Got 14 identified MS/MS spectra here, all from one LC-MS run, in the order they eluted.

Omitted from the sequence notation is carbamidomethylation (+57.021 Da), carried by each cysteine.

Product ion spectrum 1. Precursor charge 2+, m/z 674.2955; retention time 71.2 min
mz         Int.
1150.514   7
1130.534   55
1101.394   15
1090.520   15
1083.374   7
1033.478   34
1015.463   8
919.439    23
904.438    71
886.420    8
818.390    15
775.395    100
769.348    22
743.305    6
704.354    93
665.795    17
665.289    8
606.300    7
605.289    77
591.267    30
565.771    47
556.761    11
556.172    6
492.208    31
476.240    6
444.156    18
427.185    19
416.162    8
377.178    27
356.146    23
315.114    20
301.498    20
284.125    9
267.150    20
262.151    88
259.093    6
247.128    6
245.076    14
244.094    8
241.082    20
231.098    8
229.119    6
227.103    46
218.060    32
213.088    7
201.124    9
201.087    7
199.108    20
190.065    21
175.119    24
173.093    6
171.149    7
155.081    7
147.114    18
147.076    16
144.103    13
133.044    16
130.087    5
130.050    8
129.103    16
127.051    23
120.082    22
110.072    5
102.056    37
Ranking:
1. CGPEEAVLDDSR (prob. 0.99)
Assigned peaks:
* 775.40 = y7
* 704.35 = y6
* 262.15 = y2
* 605.29 = y5
* 904.44 = y8
* 1130.53 = y10
* 565.77 = y10 2+
* 227.10 = internal PE
* 102.06 = immonium E
* 1033.48 = y9
* 218.06 = b2
* 492.21 = y4
* 377.18 = y3
* 175.12 = y1
* 356.15 = internal PEE
* 190.07 = a2
* 199.11 = internal PE-CO
* 315.11 = b3
* 241.08 = internal EE-H2O
* 427.19 = internal PEEA
* 444.16 = b4
* 133.04 = a1
* 556.76 = y10-H2O 2+
* 284.13 = internal GPE
* 201.12 = internal LD-CO
* 231.10 = internal EE-CO
* 665.29 = precursor-H2O 2+
* 1015.46 = y9-H2O
* 416.16 = a4
* 886.42 = y8-H2O
* 155.08 = internal GP
* 201.09 = internal EA
* 743.31 = b7
* 173.09 = internal EA-CO
* 259.09 = internal EE
* 229.12 = internal LD

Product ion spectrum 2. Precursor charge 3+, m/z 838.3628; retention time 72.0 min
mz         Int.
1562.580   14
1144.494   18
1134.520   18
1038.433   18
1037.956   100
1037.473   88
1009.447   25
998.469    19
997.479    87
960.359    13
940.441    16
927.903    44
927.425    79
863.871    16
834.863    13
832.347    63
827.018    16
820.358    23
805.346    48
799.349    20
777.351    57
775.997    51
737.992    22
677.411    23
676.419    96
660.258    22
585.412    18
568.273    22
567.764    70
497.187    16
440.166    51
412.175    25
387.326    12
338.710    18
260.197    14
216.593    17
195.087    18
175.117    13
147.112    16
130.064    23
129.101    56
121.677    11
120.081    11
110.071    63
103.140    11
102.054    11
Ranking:
1. GMGGHGYGAGDAGSGFHGGGHFVHMR (prob. 0.90)
Assigned peaks:
* 1037.47 = y21 2+
* 997.48 = y9
* 927.43 = y19 2+
* 567.76 = y10 2+
* 832.35 = precursor-H2O 3+
* 110.07 = immonium H
* 777.35 = y15 2+
* 440.17 = b5
* 660.26 = b7
* 1134.52 = y10
* 195.09 = internal GH
* 940.44 = y8
* 497.19 = b6
* 834.86 = y16 2+
* 175.12 = y1
* 960.36 = b11
* 120.08 = immonium F

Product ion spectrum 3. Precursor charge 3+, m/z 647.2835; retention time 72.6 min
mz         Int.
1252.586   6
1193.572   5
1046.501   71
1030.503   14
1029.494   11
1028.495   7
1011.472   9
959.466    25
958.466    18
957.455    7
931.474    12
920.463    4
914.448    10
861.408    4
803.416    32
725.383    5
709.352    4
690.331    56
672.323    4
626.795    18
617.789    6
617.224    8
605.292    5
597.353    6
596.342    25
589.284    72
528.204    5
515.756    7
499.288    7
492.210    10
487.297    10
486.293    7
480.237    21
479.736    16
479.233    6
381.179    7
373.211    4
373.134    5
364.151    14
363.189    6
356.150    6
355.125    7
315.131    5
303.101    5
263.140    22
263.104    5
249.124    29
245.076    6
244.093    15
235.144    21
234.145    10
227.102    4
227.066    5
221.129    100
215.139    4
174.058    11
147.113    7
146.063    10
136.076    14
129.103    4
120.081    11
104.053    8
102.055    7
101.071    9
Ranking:
1. [+42.0106]-MEDQAAPGSGGGDEPPGPTK (prob. 0.90)
Assigned peaks:
* 596.34 = y6
* 626.80 = y14 2+
* 174.06 = b1
* 146.06 = a1
* 1011.47 = y11
* 101.07 = immonium Q
* 617.22 = b5
* 104.05 = immonium M
* 102.06 = immonium E
* 147.11 = y1
* 499.29 = y5
* 1252.59 = y14
* 617.79 = y14-H2O 2+
* 725.38 = y7
* 303.10 = b2
* 129.10 = y1-H2O
Probably co-isolated: TFDQLTPEESK (2+), giving y2 234.15, b2 249.12, y3 363.19, b3 364.15, b4 492.21, y5 589.28, b5 605.29, y6 690.33, y7 803.42, y8 931.47, y9 1046.50, y10 1193.57

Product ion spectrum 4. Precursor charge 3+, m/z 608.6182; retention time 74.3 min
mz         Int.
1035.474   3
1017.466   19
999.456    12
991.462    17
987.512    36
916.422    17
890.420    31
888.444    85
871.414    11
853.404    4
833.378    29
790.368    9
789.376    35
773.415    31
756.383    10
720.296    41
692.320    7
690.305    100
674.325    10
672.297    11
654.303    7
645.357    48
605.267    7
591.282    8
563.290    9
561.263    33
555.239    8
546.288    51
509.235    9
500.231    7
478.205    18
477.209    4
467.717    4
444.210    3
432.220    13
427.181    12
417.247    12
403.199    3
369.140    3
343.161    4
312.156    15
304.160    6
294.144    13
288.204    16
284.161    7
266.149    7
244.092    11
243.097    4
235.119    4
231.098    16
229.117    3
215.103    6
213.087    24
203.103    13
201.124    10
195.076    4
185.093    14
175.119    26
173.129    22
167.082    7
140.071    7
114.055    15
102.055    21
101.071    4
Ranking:
1. [+42.0106]-AEPHQDITTVEEQER (prob. 0.99)
Assigned peaks:
* 690.31 = y5
* 720.30 = b6
* 789.38 = y6
* 561.26 = y4
* 890.42 = y7
* 833.38 = b7
* 175.12 = y1
* 173.13 = internal TV-CO
* 102.06 = immonium E
* 1017.47 = b9-H2O
* 478.21 = internal PHQD
* 916.42 = b8-H2O
* 991.46 = y8
* 312.16 = a3
* 114.06 = b1
* 185.09 = internal TT-H2O
* 203.10 = internal TT
* 432.22 = y3
* 244.09 = internal QD
* 672.30 = y5-H2O
* 201.12 = internal TV
* 674.33 = y11 2+
* 509.24 = b9-H2O 2+
* 605.27 = b5
* 215.10 = a2
* 304.16 = y2
* 243.10 = b2
* 467.72 = b8 2+
* 101.07 = immonium Q
* 477.21 = b4
* 235.12 = internal PH
* 229.12 = internal DI
* 1035.47 = b9

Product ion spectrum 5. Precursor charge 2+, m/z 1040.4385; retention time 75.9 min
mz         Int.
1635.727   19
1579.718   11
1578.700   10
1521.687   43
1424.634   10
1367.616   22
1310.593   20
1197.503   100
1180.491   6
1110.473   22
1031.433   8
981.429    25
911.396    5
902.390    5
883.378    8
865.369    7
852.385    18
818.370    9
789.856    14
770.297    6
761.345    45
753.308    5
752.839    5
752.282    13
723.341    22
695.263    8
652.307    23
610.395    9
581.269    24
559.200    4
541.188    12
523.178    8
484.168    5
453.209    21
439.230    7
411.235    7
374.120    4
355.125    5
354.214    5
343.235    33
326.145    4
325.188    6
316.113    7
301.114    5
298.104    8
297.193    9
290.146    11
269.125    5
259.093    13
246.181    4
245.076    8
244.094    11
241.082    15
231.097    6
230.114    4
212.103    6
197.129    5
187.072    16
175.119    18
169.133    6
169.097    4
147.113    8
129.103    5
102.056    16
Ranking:
1. EEGEGGPGGISEEEAAQYDR (prob. 0.99)
Assigned peaks:
* 1197.50 = y10
* 761.35 = y14 2+
* 1521.69 = y14
* 981.43 = y8
* 581.27 = y4
* 652.31 = y5
* 723.34 = y6
* 1110.47 = y9
* 1367.62 = y12
* 453.21 = y3
* 1310.59 = y11
* 1635.73 = y16
* 852.39 = y7
* 175.12 = y1
* 187.07 = internal EG
* 102.06 = a1
* 241.08 = b2-H2O
* 789.86 = y15 2+
* 752.28 = b9-H2O
* 259.09 = b2
* 541.19 = b6-H2O
* 244.09 = internal GEG
* 290.15 = y2
* 1424.63 = y13
* 1578.70 = y15
* 818.37 = y16 2+
* 883.38 = b10
* 695.26 = b8-H2O
* 1031.43 = precursor-H2O 2+
* 298.10 = b3-H2O
* 316.11 = b3
* 865.37 = b10-H2O
* 325.19 = internal PGGI
* 770.30 = b9
* 231.10 = a2
* 212.10 = internal GGP
* 301.11 = internal GEGG
* 484.17 = b5-H2O
* 911.40 = y18 2+
* 752.84 = y14-NH3 2+
* 902.39 = y18-H2O 2+
* 269.13 = internal GGPG
* 559.20 = b6

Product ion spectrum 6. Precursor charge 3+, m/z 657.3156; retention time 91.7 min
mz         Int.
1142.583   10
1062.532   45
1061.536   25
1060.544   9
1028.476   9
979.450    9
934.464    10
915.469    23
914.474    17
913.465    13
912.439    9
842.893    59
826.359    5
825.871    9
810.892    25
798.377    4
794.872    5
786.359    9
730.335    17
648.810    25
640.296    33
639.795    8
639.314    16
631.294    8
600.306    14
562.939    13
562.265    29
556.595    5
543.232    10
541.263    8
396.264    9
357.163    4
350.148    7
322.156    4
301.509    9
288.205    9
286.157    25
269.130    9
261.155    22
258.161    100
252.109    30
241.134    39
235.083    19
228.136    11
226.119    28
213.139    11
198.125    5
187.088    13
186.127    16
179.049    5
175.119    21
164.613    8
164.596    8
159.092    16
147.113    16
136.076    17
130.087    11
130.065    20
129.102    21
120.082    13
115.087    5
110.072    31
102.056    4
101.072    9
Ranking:
1. WVPQMADHAEVM[+15.9949]QGINK (prob. 0.85)
Assigned peaks:
* 258.16 = a2
* 842.89 = y15 2+
* 110.07 = immonium H
* 562.27 = y15 3+
* 810.89 = y15-CH4SO 2+
* 286.16 = b2
* 261.16 = y2
* 129.10 = y1-H2O
* 730.34 = y13 2+
* 147.11 = y1
* 159.09 = immonium W
* 130.09 = y1-NH3
* 934.46 = y8
* 101.07 = immonium Q
* 102.06 = immonium E

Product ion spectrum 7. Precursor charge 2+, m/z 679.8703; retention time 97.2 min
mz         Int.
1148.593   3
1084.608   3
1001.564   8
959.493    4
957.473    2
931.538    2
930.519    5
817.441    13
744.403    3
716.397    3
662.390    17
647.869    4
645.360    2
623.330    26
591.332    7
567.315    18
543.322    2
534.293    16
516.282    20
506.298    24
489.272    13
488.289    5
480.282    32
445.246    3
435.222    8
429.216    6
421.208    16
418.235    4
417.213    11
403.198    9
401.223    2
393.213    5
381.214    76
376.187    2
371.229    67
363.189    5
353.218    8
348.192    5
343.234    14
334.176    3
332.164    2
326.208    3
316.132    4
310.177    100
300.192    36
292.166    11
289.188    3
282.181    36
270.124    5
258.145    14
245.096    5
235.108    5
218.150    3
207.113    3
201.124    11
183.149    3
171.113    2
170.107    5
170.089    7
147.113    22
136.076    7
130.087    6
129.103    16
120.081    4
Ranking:
1. IPM[+15.9949]AITAENLAAK (prob. 0.90)
Assigned peaks:
* 623.33 = y12 2+
* 147.11 = y1
* 129.10 = y1-H2O
* 817.44 = y8
* 201.12 = y2-NH3
* 1001.56 = y10
* 591.33 = y12-CH4SO 2+
* 429.22 = b4
* 130.09 = y1-NH3
* 930.52 = y9
* 647.87 = precursor-CH4SO 2+
* 1148.59 = y11
* 716.40 = y7
* 183.15 = a2
* 218.15 = y2
* 289.19 = y3
* 1084.61 = y11-CH4SO
* 957.47 = b9
* 645.36 = y6
* 401.22 = a4

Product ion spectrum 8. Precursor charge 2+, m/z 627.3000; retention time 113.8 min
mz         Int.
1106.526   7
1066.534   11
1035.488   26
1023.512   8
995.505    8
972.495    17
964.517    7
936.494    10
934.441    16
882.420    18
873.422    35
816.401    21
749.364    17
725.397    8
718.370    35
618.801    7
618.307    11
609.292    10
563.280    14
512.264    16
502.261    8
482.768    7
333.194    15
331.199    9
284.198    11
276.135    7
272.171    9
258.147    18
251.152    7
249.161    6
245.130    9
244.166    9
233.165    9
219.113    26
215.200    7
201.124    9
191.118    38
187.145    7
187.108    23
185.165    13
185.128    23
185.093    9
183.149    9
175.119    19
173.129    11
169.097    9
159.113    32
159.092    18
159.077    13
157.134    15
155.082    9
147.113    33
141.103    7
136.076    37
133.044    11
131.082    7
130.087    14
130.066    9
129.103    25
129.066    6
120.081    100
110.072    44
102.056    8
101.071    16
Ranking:
1. FATGQWTEWK (prob. 0.99)
Assigned peaks:
* 120.08 = immonium F
* 191.12 = a2
* 147.11 = y1
* 219.11 = b2
* 1035.49 = y8
* 129.10 = y1-H2O
* 159.09 = immonium W
* 749.36 = y5
* 101.07 = immonium Q
* 934.44 = y7
* 333.19 = y2
* 563.28 = y4
* 130.09 = y1-NH3
* 102.06 = immonium E
* 1106.53 = y9

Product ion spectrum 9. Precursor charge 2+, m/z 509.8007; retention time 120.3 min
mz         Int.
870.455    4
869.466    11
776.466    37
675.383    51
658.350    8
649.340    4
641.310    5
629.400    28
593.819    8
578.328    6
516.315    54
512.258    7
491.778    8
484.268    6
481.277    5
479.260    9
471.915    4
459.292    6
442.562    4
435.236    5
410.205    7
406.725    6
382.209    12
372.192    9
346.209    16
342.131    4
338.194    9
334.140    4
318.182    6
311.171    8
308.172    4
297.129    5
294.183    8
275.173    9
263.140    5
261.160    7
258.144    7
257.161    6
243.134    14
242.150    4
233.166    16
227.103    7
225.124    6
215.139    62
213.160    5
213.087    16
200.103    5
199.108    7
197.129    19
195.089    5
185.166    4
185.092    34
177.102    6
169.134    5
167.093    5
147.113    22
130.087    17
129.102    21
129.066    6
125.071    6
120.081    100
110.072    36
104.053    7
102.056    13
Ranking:
1. EIFLGLAQK (prob. 0.99)
Assigned peaks:
* 120.08 = immonium F
* 215.14 = a2
* 516.32 = y5
* 776.47 = y7
* 629.40 = y6
* 147.11 = y1
* 129.10 = y1-H2O
* 130.09 = y1-NH3
* 346.21 = y3
* 233.17 = internal IF-CO
* 243.13 = b2
* 102.06 = a1
* 372.19 = b3-H2O
* 275.17 = y2
* 258.14 = y2-NH3
* 261.16 = internal IF
* 257.16 = y2-H2O
* 318.18 = internal FLG
* 459.29 = y4
* 225.12 = b2-H2O
* 200.10 = internal AQ
* 242.15 = internal GLA
Probably co-isolated: DPEGFLGHPVNAFK (3+), giving b2 213.09, y2 294.18, b3 342.13, y4 479.26, y5 578.33, y6 675.38, y8 869.47

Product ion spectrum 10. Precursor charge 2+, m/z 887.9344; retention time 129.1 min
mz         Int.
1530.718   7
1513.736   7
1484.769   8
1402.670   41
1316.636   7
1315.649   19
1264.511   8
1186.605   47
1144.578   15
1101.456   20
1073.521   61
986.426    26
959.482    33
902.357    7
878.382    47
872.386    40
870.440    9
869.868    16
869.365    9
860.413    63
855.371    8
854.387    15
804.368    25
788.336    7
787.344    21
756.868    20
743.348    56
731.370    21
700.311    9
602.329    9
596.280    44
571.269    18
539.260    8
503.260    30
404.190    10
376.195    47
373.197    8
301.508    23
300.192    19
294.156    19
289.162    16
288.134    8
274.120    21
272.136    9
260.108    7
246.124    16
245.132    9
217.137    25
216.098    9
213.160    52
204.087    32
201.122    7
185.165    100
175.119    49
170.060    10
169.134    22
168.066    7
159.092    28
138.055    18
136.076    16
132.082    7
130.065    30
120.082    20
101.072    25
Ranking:
1. LMQSELNVEEVVNDR (prob. 0.99)
Assigned peaks:
* 860.41 = y7
* 1073.52 = y9
* 175.12 = y1
* 1186.61 = y10
* 1402.67 = y12
* 959.48 = y8
* 503.26 = y4
* 217.14 = a2
* 101.07 = immonium Q
* 731.37 = y6
* 756.87 = y13-H2O 2+
* 1315.65 = y11
* 404.19 = y3
* 602.33 = y5
* 245.13 = b2
* 272.14 = y2-H2O
* 373.20 = b3
* 1513.74 = y13-NH3

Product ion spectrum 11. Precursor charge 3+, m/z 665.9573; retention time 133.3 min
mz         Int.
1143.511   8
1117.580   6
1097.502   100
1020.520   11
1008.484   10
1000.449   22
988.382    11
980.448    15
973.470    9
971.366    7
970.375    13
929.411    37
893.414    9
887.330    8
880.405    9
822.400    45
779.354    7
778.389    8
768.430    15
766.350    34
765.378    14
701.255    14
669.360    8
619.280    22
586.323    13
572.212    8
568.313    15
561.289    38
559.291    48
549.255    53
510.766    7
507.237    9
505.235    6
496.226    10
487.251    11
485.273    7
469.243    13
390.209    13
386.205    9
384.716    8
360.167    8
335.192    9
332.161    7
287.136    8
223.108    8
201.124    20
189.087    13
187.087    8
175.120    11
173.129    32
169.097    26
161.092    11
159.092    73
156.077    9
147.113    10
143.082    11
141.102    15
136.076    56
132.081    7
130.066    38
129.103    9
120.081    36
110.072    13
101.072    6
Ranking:
1. SESHMEWTWGGFPESTK (prob. 0.99)
Assigned peaks:
* 159.09 = y3-H2O 2+
* 822.40 = y8
* 561.29 = y5
* 120.08 = immonium F
* 765.38 = y7
* 701.26 = b6
* 970.38 = b8-H2O
* 189.09 = a2
* 110.07 = immonium H
* 988.38 = b8
* 496.23 = y9-NH3 2+
* 147.11 = y1
* 1008.48 = y9
* 129.10 = y1-H2O
* 335.19 = y3
* 887.33 = b7
* 572.21 = b5

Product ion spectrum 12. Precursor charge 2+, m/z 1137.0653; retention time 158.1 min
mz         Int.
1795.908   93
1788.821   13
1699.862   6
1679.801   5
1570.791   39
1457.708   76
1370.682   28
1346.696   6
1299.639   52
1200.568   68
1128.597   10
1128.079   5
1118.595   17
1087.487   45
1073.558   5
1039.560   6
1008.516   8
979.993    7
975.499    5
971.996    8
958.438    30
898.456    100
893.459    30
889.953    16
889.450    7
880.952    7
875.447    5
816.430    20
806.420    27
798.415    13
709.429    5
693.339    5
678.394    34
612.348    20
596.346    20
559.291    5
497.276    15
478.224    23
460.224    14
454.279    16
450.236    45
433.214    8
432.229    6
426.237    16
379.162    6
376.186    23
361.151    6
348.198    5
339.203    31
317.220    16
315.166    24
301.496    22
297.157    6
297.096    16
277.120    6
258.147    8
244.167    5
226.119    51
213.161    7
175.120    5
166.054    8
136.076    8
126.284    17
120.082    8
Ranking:
1. TGVGYPQLSAVIECADSAHGLK (prob. 0.99)
Assigned peaks:
* 898.46 = y17 2+
* 1795.91 = y17
* 1457.71 = y14
* 1200.57 = y11
* 1299.64 = y12
* 226.12 = internal PQ
* 1087.49 = y10
* 450.24 = a5
* 1570.79 = y15
* 339.20 = internal PQL
* 958.44 = y9
* 1370.68 = y13
* 315.17 = b4
* 478.22 = b5
* 612.35 = y6
* 596.35 = internal PQLSAV
* 816.43 = b8
* 426.24 = internal PQLS
* 454.28 = y4
* 889.95 = y17-NH3 2+
* 317.22 = y3
* 497.28 = internal PQLSA
* 460.22 = b5-H2O
* 798.42 = y8
* 258.15 = b3
* 136.08 = immonium Y
* 889.45 = y17-H2O 2+
* 213.16 = internal VI
* 979.99 = y18 2+
* 297.16 = b4-H2O
* 1073.56 = b11
* 1128.08 = precursor-H2O 2+

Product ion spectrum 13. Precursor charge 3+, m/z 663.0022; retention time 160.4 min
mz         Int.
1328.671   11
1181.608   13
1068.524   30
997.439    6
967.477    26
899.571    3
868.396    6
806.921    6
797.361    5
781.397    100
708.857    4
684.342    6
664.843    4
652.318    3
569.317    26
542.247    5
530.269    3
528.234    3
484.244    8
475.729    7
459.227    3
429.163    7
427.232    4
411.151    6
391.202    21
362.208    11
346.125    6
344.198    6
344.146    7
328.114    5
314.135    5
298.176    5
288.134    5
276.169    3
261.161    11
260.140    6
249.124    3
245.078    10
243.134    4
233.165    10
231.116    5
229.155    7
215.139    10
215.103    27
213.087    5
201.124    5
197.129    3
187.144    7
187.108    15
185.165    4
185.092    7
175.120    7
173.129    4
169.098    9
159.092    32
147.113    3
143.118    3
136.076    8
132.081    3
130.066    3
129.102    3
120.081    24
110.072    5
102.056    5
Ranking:
1. VDETTLFLTWPDGHVTR (prob. 0.99)
Assigned peaks:
* 781.40 = y7
* 159.09 = immonium W
* 1068.52 = y9
* 215.10 = b2
* 569.32 = y5
* 967.48 = y8
* 120.08 = immonium F
* 391.20 = y7 2+
* 187.11 = a2
* 1181.61 = y10
* 261.16 = internal LF
* 362.21 = internal TLF
* 1328.67 = y11
* 215.14 = internal TL
* 245.08 = internal DE
* 233.17 = internal LF-CO
* 484.24 = y8 2+
* 475.73 = y8-NH3 2+
* 175.12 = y1
* 185.09 = internal PD-CO
* 344.15 = b3
* 187.14 = internal TL-CO
* 684.34 = y6
* 344.20 = internal TLF-H2O
* 260.14 = internal TW-CO
* 346.13 = internal DET
* 201.12 = internal VT
* 288.13 = internal TW
* 102.06 = immonium E
* 213.09 = internal PD
* 110.07 = immonium H
* 328.11 = internal DET-H2O
* 173.13 = internal VT-CO
* 664.84 = y11 2+
* 276.17 = y2
* 197.13 = internal TL-H2O
* 528.23 = b5-H2O

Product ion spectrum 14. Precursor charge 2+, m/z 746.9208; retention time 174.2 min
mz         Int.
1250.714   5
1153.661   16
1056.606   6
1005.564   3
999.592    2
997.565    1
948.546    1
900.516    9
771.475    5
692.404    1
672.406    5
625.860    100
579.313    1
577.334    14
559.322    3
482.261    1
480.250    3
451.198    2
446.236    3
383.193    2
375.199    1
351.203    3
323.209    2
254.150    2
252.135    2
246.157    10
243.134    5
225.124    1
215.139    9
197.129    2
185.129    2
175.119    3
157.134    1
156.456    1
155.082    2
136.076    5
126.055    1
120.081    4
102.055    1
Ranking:
1. ELPPGVEVLLAEAR (prob. 0.99)
Assigned peaks:
* 625.86 = y12 2+
* 1153.66 = y11
* 577.33 = y11 2+
* 246.16 = y2
* 900.52 = y8
* 215.14 = a2
* 1056.61 = y10
* 243.13 = b2
* 771.48 = y7
* 672.41 = y6
* 1250.71 = y12
* 351.20 = internal PPGV
* 175.12 = y1
* 559.32 = y5
* 480.25 = internal PPGVE
* 446.24 = y4
* 155.08 = internal PG
* 383.19 = internal PGVE
* 254.15 = internal PGV
* 999.59 = y9
* 185.13 = internal LA
* 252.14 = internal PPG
* 157.13 = internal LA-CO
* 579.31 = internal PPGVEV
* 482.26 = internal PGVEV
* 225.12 = b2-H2O
* 375.20 = y3
* 102.06 = a1

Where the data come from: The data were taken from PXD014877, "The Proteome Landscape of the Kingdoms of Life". Recorded for this sample: organism: Gallus gallus; fraction: high-pH fraction 7. Proteins were digested with trypsin. Acquisition: HCD on Q Exactive.